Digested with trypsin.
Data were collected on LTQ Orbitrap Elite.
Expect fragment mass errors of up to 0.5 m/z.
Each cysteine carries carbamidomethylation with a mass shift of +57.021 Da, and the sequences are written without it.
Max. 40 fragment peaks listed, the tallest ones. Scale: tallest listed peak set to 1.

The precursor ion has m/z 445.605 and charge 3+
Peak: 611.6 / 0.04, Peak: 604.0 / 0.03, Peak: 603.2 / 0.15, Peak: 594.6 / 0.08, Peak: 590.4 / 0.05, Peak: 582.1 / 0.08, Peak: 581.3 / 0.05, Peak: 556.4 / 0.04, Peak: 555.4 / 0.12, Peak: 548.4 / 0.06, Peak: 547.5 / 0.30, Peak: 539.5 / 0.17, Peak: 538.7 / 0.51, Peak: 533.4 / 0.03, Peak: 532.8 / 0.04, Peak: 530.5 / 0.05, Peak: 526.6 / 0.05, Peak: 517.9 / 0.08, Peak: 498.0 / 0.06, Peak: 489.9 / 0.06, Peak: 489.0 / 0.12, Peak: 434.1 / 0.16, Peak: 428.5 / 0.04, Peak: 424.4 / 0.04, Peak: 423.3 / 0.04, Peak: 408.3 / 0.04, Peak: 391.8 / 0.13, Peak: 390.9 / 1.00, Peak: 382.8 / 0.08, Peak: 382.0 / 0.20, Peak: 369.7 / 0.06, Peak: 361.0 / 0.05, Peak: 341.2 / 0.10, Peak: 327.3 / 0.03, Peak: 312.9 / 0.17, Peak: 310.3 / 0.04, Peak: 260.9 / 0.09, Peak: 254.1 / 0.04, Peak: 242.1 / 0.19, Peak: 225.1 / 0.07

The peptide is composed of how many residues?
It contains 11 residues.

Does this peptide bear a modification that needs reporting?
No modifications to list.

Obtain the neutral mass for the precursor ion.
From (m/z − 1.00728) × 3 we get 1333.793 Da.

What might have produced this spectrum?
LQVVDRPRPVR
Posterior probability: 0.99

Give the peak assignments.
y5++ = 312.9; y6++ = 390.9; y6+++ = 260.9; y8++ = 498.0; y9++ = 547.5; b2 = 242.1; b3 = 341.2; b5 = 555.4; y8-H2O++ = 489.0; b5 isotope = 556.4

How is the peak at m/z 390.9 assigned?
The peak at m/z 390.9 comes from y6++, that is, the last 6 residues (RPRPVR), charge 2+.

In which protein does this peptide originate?
Fatty acid synthase (A0A8C0RN63), residues 569 to 579; the same sequence is also encoded elsewhere (other genes: 3).

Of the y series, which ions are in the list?
y5, y6, y8 and y9.